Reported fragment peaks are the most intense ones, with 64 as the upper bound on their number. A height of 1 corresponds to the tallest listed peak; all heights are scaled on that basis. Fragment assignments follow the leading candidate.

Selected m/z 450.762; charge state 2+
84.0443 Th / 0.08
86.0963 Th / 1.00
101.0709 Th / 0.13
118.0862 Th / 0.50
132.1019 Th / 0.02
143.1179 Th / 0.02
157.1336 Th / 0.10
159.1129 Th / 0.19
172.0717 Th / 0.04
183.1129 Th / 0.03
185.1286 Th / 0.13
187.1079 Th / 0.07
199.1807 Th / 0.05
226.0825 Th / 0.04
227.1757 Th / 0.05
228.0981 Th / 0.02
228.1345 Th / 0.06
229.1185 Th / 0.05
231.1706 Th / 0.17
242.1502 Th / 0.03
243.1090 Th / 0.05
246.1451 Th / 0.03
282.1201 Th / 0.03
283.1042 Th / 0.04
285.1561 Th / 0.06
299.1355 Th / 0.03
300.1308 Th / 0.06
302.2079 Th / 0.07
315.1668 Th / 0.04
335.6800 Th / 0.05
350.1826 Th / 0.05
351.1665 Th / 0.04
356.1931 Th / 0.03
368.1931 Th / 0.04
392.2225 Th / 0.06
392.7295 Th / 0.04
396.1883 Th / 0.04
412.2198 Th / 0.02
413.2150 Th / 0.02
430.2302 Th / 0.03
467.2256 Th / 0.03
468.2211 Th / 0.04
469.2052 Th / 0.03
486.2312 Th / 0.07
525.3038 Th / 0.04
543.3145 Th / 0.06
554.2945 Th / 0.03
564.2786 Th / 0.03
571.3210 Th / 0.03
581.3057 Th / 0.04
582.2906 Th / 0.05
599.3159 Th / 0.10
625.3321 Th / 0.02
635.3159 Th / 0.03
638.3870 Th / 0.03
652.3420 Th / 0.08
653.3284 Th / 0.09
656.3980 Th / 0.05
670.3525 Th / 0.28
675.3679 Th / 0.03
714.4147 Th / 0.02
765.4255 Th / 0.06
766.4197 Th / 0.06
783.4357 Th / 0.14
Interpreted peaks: 86.0963 L/I immonium | 118.0862 y1 | 670.3525 b7 | 159.1129 a2 | 231.1706 y2 | 783.4357 b8 | 185.1286 int(IA) | 101.0709 Q immonium | 157.1336 int(IA-CO) | 599.3159 b6 | 653.3284 b7-NH3 | 652.3420 b7-H2O | 84.0443 Q-NH3 immonium | 187.1079 b2 | 486.2312 b5 | 302.2079 y3 | 228.1345 int(VQ) | 765.4255 b8-H2O | 300.1308 int(QNG) | 285.1561 int(NGI) | 582.2906 b6-NH3 | 243.1090 int(QN) | 581.3057 b6-H2O | 468.2211 b5-H2O | 172.0717 int(NG) | 315.1668 b3 | 571.3210 a6 | 356.1931 int(NGIA) | 469.2052 b5-NH3 | 242.1502 int(GIA) | 413.2150 int(QNGI) | 714.4147 y7
Best match: SVQNGIALV 99%
Theoretical neutral mass: 899.5076 Da | Matched intensity: 77% | Bond coverage: 6 of 8 | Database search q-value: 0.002 | Source protein: E3 ubiquitin-protein ligase Praja-2 (PJA2, O43164) | Protein positions: 155-163 | Protein's organism: Homo sapiens | Stretches of unproven order: S1-V2, N4-G5

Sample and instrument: The analysed material came from Homo sapiens. Experimental condition: run type: fraction series; strain: SK-N-MC expressing HLA-A*02:01; material: cells; health: Ewing sarcoma; treatment: interferon gamma; dose: 100 IU/mL; time: 24 h; extract: HLA class I peptides (bb7.2 immunoprecipitation); fraction: 9. Proteolytic digestion was not part of the sample preparation. Acquisition: HCD on Orbitrap Fusion.